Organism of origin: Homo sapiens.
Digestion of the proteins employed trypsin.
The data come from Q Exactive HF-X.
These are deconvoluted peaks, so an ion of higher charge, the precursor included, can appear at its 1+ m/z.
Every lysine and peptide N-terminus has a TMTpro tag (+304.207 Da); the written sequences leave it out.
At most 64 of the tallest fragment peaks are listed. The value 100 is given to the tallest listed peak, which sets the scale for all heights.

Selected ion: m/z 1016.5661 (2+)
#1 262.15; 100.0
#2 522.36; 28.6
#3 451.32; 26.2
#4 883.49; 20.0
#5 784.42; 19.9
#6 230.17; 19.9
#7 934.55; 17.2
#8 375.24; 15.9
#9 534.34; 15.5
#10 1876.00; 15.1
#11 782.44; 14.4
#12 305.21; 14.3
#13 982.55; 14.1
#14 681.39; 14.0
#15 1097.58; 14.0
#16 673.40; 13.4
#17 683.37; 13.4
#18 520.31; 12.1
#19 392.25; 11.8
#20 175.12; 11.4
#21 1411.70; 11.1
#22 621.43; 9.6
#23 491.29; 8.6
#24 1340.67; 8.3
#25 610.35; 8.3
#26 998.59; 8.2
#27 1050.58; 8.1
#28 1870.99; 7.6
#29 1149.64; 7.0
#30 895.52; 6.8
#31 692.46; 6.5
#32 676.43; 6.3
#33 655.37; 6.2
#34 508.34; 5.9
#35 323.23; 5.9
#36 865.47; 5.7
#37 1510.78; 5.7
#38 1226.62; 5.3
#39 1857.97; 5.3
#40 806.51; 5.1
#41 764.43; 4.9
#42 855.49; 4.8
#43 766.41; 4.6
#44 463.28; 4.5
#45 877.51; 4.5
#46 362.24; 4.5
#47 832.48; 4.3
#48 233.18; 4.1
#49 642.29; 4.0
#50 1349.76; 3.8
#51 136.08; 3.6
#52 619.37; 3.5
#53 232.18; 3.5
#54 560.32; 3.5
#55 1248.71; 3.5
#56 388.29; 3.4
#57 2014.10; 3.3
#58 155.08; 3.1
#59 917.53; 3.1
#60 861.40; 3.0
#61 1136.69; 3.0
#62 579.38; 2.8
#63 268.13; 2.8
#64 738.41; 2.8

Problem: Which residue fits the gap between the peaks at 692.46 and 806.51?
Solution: Here the gap is 114.05, a match for asparagine (N) with its residue mass of 114.04.

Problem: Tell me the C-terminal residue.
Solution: Lysine, i.e. K.

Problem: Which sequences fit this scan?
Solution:
1. SQYTVVDENAVAK 99%

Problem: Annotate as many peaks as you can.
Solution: 522.36 y2+, 451.32 y1+, 883.49 b5+, 784.42 b4+, 305.21 cleaved tag, 982.55 b6+, 1097.58 b7+, 683.37 b3+, 520.31 b2+, 392.25 b1+, 1411.70 b10+, 621.43 y3+, 1340.67 b9+, 1050.58 y7+, 1149.64 y8+, 692.46 y4+, 655.37 a3+, 865.47 b5-H2O+, 1510.78 b11+, 1226.62 b8+, 806.51 y5+, 855.49 a5+, 766.41 b4-H2O+, 1349.76 y10+, 136.08 Y immonium, 1248.71 y9+, 917.53 y6-H2O+

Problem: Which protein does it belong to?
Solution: Alcohol dehydrogenase 1A (ADH1A, P07327), residues 148 to 160; the same sequence is also encoded elsewhere (other genes: 2).

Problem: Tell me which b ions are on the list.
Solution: b1, b2, b3, b4, b5, b6, b7, b8, b9, b10 and b11.

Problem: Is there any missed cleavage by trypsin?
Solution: None present.